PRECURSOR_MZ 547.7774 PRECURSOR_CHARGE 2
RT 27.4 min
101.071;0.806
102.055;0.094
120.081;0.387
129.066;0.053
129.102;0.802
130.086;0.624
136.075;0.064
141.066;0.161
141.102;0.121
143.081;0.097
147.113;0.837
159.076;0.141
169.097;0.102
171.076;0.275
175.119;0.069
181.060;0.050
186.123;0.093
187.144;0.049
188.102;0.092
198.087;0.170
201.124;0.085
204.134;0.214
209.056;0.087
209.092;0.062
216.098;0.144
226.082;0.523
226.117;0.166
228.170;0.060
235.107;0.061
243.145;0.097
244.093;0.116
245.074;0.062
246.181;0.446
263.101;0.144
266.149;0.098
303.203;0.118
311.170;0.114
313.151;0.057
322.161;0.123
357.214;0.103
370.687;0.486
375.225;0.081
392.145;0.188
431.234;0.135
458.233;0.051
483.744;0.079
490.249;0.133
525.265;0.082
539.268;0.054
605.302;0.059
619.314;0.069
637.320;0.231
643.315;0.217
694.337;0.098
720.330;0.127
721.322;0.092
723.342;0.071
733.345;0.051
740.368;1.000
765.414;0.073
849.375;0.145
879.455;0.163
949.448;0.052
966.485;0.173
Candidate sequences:
* (cam)-ASNKFDEVK	strong
Mass error: -0.1 ppm
Intensity explained: 56%
Backbone bonds with an ion: 8 of 8
Annotation: a1 = 101.071, imm(E) = 102.055, imm(F) = 120.081, b1 = 129.066, y1-H2O = 129.102, y1-NH3 = 130.086, y1 = 147.113, a2 = 188.102, b2-H2O = 198.087, b2 = 216.098, y2-H2O = 228.170, internal FD-CO = 235.107, internal NK = 243.145, internal DE = 245.074, y2 = 246.181, internal FD = 263.101, y3-H2O = 357.214, y3 = 375.225, internal FDE = 392.145, b4 = 458.233, y8 2+ = 483.744, y4 = 490.249, parent-NH3 2+ = 539.268, b5 = 605.302, y5-H2O = 619.314, y5 = 637.320, b6 = 720.330, y6 = 765.414, b7 = 849.375, y7 = 879.455, y8 = 966.485

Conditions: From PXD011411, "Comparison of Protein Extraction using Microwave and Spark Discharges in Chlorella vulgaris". Sampled organism(s): Chlorella vulgaris. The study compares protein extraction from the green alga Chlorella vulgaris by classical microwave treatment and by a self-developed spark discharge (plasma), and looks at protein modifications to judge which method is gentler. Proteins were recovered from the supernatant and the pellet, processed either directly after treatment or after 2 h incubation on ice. Sample details: material: whole cells; treatment: spark discharge; extract: pellet; time: directly processed. The protease used was trypsin. Instrument: Q Exactive; fragmentation: HCD.